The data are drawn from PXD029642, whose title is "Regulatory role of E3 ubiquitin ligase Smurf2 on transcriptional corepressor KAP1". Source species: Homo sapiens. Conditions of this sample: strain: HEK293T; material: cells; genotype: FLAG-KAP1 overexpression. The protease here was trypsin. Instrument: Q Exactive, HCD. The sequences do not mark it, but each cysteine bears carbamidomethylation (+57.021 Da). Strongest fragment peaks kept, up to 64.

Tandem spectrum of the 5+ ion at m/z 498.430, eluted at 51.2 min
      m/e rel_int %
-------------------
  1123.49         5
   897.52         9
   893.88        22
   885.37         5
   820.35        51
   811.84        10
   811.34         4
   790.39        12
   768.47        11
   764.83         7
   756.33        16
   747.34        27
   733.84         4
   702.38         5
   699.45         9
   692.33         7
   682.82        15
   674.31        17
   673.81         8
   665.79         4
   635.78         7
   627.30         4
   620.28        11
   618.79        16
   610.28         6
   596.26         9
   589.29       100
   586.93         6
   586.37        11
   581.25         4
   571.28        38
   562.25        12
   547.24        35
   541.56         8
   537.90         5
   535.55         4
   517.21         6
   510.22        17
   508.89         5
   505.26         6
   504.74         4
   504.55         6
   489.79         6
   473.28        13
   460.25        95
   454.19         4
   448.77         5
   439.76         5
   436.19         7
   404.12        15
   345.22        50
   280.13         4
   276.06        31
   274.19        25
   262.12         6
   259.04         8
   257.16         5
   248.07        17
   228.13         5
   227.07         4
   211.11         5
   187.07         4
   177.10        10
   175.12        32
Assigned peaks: 175.12: y1; 187.07: internal-N(+0.98)A; 248.07: a2; 257.16: y2-NH3; 274.19: y2; 276.06: b2; 345.22: y3; 404.12: b3; 460.25: y4; 504.55: b12^3; 517.21: b4; 547.24: b13^3; 571.28: y5-H2O; 589.29: y5; 596.26: b14^3; 702.38: y6; 811.34: b13-H2O^2; 811.84: b13-NH3^2; 820.35: b13^2; 885.37: b14-NH3^2; 893.88: b14^2
Likeliest peptide: DCQLN(+0.98)AHKDHQYQFLEDAVR [0.55]; alternatively DCQLNAHKDHQ(+0.98)YQFLEDAVR [0.35]
Positional isomers that this scan does not fully resolve.
From protein: Transcription intermediary factor 1-beta (TRIM28, Q13263)
Location: 231-250
Organism: Homo sapiens
Precursor neutral mass: 2487.114 Da